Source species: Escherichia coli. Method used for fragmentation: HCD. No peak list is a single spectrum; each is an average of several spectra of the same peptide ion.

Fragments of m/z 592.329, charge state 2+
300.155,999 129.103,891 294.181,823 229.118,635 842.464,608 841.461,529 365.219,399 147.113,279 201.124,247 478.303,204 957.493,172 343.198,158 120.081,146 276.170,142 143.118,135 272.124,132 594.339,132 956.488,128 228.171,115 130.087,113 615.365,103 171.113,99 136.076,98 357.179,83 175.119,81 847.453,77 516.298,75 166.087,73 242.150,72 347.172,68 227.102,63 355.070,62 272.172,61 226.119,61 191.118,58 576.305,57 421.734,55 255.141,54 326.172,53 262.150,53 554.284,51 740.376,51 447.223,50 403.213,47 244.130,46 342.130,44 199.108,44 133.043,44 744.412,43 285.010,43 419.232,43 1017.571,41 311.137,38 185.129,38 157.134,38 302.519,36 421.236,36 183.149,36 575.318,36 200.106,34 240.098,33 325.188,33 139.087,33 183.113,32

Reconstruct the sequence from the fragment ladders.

A neutral mass of 1182.643 Da follows from the precursor at m/z 592.329 with charge 2+.

Series: y; read from: C-terminus; start: water plus a proton (19.018):
y1 175.119: +156.101 = R
y2 272.172: +97.053 = P
y3 403.213: +131.041 = M
y4 516.298: +113.085 = L/I
y5 615.365: +99.067 = V
y6 744.412: +129.047 = E
y7 841.461: +97.049 = P
y8 956.488: +115.027 = D
Last y -> MH+ (whole peptide): 227.16 = a gap consistent with K + V

Starting from a proton (1.007), the b series reads from the N-terminus:
b2 228.171: +227.164 = a gap consistent with K + V
b3 343.198: +115.027 = D

These singly charged ions give only part of the sequence: <227.164>DPEVLMPR. Mass does not tell L from I, so L stands for either.

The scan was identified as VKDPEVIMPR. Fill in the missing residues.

The gap of 227.164 is VK, calculated 227.163.
Peptide mass: 1182.643 Da (calculated).

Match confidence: 0.99
Fragment assignments: 175.12 = y1, 228.17 = b2, 272.17 = y2, 325.19 = b3-18, 326.17 = b3-17, 343.20 = b3, 403.21 = y3, 421.24 = y7^2+, 516.30 = y4, 615.37 = y5, 744.41 = y6, 841.46 = y7, 956.49 = y8